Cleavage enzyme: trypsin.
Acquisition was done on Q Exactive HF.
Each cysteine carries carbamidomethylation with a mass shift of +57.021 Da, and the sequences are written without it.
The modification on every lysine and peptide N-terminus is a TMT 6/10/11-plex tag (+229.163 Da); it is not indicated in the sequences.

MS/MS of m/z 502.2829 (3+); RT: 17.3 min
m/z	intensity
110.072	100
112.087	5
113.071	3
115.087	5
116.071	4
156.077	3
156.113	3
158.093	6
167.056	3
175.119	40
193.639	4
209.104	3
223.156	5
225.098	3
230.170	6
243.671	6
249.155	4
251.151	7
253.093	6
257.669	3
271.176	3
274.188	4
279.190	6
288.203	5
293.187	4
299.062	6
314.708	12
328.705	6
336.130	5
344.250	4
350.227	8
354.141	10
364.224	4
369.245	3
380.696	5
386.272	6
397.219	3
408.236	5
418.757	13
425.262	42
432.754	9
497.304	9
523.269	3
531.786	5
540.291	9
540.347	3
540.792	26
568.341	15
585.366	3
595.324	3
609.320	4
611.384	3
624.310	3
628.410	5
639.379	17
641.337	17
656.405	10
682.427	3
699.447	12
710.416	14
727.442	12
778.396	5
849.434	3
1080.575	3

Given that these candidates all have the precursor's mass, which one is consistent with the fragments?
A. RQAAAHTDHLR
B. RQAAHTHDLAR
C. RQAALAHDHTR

Candidate A.

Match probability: 99%
Peak annotations: imm H at 110.072; imm R-NH3 at 112.087; y1-NH3 at 158.093; y1 at 175.119; b1(2+) at 193.639; internal AH at 209.104; internal HL-CO at 223.156; internal DH-CO at 225.098; cleaved tag at 230.170; b2-NH3(2+) at 249.155; internal HL at 251.151; internal DH at 253.093; b2(2+) at 257.669; y2-NH3 at 271.176; y2 at 288.203; b3(2+) at 293.187; b4(2+) at 328.705; internal HTD-H2O at 336.130; internal HTD at 354.141; b5(2+) at 364.224; y6-H2O(2+) at 380.696; b1 at 386.272; y3-NH3 at 408.236; y3 at 425.262; b6(2+) at 432.754; b2-NH3 at 497.304; b8-H2O(2+) at 531.786; y4 at 540.291; b8(2+) at 540.792; b3-NH3 at 568.341; b3 at 585.366; b9(2+) at 609.320; y5-NH3 at 624.310; a4 at 628.410; b4-NH3 at 639.379; y5 at 641.337; b4 at 656.405; a5 at 699.447; b5-NH3 at 710.416; b5 at 727.442; y6 at 778.396; y7 at 849.434; b8 at 1080.575